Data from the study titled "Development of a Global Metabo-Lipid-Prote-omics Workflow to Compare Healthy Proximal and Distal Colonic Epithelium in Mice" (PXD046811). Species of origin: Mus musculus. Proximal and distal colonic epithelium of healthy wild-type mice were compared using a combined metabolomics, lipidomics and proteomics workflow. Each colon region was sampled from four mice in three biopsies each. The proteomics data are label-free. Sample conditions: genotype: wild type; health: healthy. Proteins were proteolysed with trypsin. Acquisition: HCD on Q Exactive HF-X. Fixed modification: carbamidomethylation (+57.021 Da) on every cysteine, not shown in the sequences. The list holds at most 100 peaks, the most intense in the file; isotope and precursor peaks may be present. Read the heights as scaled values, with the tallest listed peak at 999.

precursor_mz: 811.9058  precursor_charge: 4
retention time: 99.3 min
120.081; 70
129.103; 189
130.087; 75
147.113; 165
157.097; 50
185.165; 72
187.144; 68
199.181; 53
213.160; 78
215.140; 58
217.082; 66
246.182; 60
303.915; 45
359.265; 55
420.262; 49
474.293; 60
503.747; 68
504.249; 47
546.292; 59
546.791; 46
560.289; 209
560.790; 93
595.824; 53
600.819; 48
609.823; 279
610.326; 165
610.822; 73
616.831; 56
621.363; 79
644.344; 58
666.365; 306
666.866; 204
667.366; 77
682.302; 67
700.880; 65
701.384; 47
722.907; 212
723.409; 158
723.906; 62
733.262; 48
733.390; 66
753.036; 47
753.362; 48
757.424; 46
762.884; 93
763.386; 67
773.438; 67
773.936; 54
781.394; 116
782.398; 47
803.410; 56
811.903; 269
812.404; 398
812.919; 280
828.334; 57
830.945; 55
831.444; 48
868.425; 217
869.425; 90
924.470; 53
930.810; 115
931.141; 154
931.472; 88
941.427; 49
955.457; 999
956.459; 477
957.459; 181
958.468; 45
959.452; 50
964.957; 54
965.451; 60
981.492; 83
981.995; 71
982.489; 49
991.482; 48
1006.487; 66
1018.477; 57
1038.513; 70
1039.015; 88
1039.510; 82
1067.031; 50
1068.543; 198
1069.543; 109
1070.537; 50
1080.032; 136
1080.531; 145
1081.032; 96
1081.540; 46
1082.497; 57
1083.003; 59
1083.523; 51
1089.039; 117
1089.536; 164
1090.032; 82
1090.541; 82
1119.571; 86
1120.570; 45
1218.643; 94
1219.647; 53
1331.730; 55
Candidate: KKYPTDGSEIVLLTDGEDNTISSCFDLVK
Confidence: 99%
Alternative assignments: none in contention
Modifications: only the fixed ones | Elemental formula: C141H226N34O51S | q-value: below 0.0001 | From protein: Calcium-activated chloride channel regulator 1 (Clca1, Q9D7Z6) | Residues the ladder does not order: P4-D6, G7-E9, G16-D18
Peak annotations: 120.081 Imm-F, 129.103 b2 2+, 130.087 y1-NH3, 147.113 y1, 185.165 IV-CO internal, 187.144 LT-CO internal, 213.160 IV internal, 215.140 LT internal, 217.082 TD internal, 246.182 y2, 359.265 y3, 420.262 b3, 474.293 y4, 503.747 b9 2+, 504.249 b9 2+ iso1, 560.289 b10 2+, 560.790 b10 2+ iso1, 600.819 b11-H2O 2+, 609.823 b11 2+, 610.326 b11 2+ iso1, 610.822 b11 2+ iso2, 621.363 y5, 666.365 b12 2+, 666.866 b12 2+ iso1, 667.366 b12 2+ iso2, 722.907 b13 2+, 723.409 b13 2+ iso1, 723.906 b13 2+ iso2, 733.390 b6, 773.438 b14 2+, 773.936 b14 2+ iso1, 781.394 y6, 782.398 y6 iso1, 811.903 parent 4+, 830.945 b15 2+, 831.444 b15 2+ iso1, 868.425 y7, 869.425 y7 iso1, 955.457 y8, 956.459 y8 iso1, 957.459 y8 iso2, 958.468 y8 iso3, 981.492 b18 2+, 981.995 b18 2+ iso1, 982.489 b18 2+ iso2, 1006.487 b9, 1038.513 b19 2+, 1039.015 b19 2+ iso1, 1039.510 b19 2+ iso2, 1068.543 y9, 1069.543 y9 iso1, 1070.537 y9 iso2, 1080.032 b20-H2O 2+, 1080.531 b20-H2O 2+ iso1, 1081.032 b20-H2O 2+ iso2, 1081.540 b20-H2O 2+ iso3, 1089.039 b20 2+, 1089.536 b20 2+ iso1, 1090.032 b20 2+ iso2, 1090.541 b20 2+ iso3, 1119.571 b10, 1120.570 b10 iso1, 1218.643 b11, 1219.647 b11 iso1, 1331.730 b12